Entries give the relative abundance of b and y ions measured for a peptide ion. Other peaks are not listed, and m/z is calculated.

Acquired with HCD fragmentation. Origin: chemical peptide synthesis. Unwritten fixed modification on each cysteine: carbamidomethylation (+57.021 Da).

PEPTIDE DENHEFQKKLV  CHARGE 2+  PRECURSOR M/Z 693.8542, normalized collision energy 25
231.170 : 50 (y2+)
245.077 : 20 (b2+)
359.265 : 110 (y3+)
487.360 : 40 (y4+)
496.179 : 40 (b4+)
514.798 : 40 (y8++)
571.819 : 110 (y9++)
578.773 : 599 (b9++)
615.419 : 20 (y5+)
625.221 : 80 (b5+)
635.315 : 999 (b10++)
636.341 : 110 (y10++)
762.487 : 40 (y6+)
772.290 : 40 (b6+)
891.530 : 40 (y7+)
900.348 : 80 (b7+)
1028.443 : 100 (b8+)
1156.538 : 30 (b9+)

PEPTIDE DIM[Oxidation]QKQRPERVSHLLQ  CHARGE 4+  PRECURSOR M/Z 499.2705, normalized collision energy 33
147.076 : 999 (y1+)
229.118 : 80 (b2+)
260.160 : 180 (y2+)
376.154 : 20 (b3+)
458.737 : 10 (b7++)
510.303 : 20 (y4+)
540.309 : 20 (y13+++)
541.279 : 699 (b13+++)
578.974 : 440 (b14+++)
589.321 : 100 (y14+++)
616.668 : 100 (b15+++)
742.886 : 20 (b12++)
811.415 : 609 (b13++)
867.957 : 120 (b14++)

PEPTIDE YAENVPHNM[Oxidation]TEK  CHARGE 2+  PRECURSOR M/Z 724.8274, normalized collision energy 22
147.113 : 20 (y1+)
235.108 : 50 (b2+)
364.150 : 40 (b3+)
377.203 : 20 (y3+)
478.193 : 80 (b4+)
543.256 : 90 (y9++)
577.262 : 420 (b5+)
607.777 : 160 (y10++)
638.281 : 40 (y5+)
643.296 : 60 (y11++)
651.775 : 30 (b11++)
775.340 : 20 (y6+)
811.373 : 30 (b7+)
872.393 : 999 (y7+)
925.416 : 20 (b8+)
971.461 : 60 (y8+)
1085.504 : 50 (y9+)
1214.547 : 20 (y10+)
1302.542 : 30 (b11+)

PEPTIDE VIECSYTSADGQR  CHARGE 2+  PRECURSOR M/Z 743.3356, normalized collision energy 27
175.119 : 70 (y1+)
213.160 : 709 (b2+)
303.178 : 20 (y2+)
342.202 : 280 (b3+)
360.199 : 370 (y3+)
449.207 : 10 (y8++)
475.226 : 230 (y4+)
492.723 : 10 (y9++)
502.233 : 80 (b4+)
546.263 : 250 (y5+)
572.738 : 160 (y10++)
589.265 : 50 (b5+)
633.295 : 619 (y6+)
637.259 : 200 (y11++)
693.801 : 80 (y12++)
734.343 : 999 (y7+)
752.328 : 40 (b6+)
853.376 : 30 (b7+)
897.406 : 529 (y8+)
984.438 : 779 (y9+)
1126.472 : 40 (b10+)
1144.469 : 759 (y10+)
1273.511 : 919 (y11+)
1386.595 : 20 (y12+)

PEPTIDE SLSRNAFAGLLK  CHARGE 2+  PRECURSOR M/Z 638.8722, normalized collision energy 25
147.113 : 909 (y1+)
201.123 : 70 (b2+)
260.197 : 819 (y2+)
288.155 : 10 (b3+)
373.281 : 80 (y3+)
424.225 : 20 (b8++)
430.302 : 210 (y4+)
444.257 : 40 (b4+)
452.735 : 200 (b9++)
501.340 : 130 (y5+)
509.277 : 290 (b10++)
538.814 : 80 (y10++)
558.299 : 30 (b5+)
565.819 : 100 (b11++)
629.337 : 90 (b6+)
648.408 : 80 (y6+)
719.445 : 30 (y7+)
776.405 : 150 (b7+)
833.488 : 70 (y8+)
847.442 : 180 (b8+)
904.464 : 500 (b9+)
1017.548 : 999 (b10+)
1076.621 : 30 (y10+)
1130.632 : 759 (b11+)